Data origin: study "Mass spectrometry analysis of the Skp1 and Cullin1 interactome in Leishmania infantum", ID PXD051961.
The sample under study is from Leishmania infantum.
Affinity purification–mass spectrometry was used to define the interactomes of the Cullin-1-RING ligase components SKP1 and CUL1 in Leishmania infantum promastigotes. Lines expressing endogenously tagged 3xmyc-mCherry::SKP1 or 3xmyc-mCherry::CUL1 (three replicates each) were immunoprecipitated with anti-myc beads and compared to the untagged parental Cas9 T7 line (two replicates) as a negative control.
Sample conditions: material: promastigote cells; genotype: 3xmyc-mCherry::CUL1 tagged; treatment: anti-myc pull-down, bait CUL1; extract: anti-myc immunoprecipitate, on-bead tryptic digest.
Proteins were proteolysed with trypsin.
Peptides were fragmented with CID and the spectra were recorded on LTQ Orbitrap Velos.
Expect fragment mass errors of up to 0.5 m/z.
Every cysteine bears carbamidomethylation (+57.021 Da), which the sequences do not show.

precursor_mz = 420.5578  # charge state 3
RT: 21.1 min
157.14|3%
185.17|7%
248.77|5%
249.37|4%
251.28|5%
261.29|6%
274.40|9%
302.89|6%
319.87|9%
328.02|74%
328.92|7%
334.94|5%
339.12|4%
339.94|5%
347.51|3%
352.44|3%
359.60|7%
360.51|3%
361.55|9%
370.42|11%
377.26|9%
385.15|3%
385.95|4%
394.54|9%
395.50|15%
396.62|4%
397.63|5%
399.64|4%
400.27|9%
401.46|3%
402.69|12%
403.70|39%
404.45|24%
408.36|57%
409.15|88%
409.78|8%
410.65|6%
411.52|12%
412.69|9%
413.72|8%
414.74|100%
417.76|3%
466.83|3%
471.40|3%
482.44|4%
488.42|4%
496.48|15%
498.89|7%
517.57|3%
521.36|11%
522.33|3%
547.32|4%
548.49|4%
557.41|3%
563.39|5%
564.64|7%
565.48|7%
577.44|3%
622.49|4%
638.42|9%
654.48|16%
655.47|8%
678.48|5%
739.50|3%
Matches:
* IHCLNTLFNK, 95%
Modifications: only the fixed ones | Chemical formula: C56H90N16O15S | Theoretical neutral mass: 1258.6492 Da | Precursor error: +1.9 ppm | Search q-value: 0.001 | Organism: Leishmania infantum | Observed mass: 1258.652 Da | Residues the ladder does not order: I1-H2, L4-N5, F8-K10
Interpreted peaks:
  251.28 b2
  319.87 b5^2
  361.55 b6-H2O^2
  370.42 b6^2
  408.36 y3
  411.52 b3
  414.74 parent-H2O^3
  496.48 y8-H2O^2 or a4
  521.36 y4
  522.33 y4 iso1
  622.49 y5
  638.42 b5
  739.50 b6